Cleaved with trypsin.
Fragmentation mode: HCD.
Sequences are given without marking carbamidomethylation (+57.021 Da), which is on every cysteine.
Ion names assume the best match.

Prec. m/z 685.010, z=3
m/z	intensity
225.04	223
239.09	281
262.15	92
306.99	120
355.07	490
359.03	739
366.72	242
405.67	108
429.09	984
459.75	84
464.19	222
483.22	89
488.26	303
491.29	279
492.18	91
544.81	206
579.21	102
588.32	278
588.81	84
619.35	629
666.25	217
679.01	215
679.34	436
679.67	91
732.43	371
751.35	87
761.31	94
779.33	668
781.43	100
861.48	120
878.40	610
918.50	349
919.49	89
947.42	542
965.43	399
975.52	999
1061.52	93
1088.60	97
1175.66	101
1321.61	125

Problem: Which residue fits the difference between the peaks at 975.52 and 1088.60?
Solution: The observed gap, 113.08, agrees with the residue mass of leucine or isoleucine (L/I), 113.08.

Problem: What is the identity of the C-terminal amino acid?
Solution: R, arginine.

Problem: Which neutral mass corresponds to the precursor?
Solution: Evaluating 3 × (m/z − 1.00728) gives 2052.008 Da.

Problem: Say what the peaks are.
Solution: 262.15 [y2 +SR], 491.29 [y4 +TK], 619.35 [y5 +Q], 732.43 [y6 +I], 366.72 [y6++], 861.48 [y7 +E], 918.50 [y8 +G], 459.75 [y8++], 975.52 [y9 +G], 488.26 [y9++], 1088.60 [y10 +L], 544.81 [y10++], 588.32 [y11++ +S], 781.43 [y15++], 492.18 [b4], 579.21 [b5 +S], 666.25 [b6 +S], 779.33 [b7 +L], 878.40 [b8 +V], 965.43 [b9 +S], 483.22 [b9++], 1321.61 [b13], 761.31 [b7-H2O], 947.42 [b9-H2O], 464.19 [a4], 679.01 [precursor-H2O+++], 679.34 [precursor-NH3+++]

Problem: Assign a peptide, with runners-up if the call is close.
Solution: [Gln->pyro-Glu]-QENHSSLVSLGGEIQTKSR, probability 90%

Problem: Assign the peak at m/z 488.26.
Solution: What appears at m/z 488.26 is y9++, namely the last 9 residues (GGEIQTKSR), charge 2+.